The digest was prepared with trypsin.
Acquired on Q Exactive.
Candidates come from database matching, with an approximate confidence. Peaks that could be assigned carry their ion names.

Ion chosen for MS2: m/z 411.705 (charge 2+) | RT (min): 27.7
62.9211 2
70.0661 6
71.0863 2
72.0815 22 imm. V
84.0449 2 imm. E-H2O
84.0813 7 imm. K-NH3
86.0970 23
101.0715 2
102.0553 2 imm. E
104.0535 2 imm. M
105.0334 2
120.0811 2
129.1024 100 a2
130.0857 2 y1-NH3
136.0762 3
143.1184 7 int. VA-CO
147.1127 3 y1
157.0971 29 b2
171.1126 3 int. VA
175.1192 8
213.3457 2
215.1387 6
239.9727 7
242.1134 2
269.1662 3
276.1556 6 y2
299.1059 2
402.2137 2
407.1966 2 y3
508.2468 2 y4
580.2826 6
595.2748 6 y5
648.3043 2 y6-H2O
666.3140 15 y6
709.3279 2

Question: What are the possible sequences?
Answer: GVASTMEK
Est. probability: 99%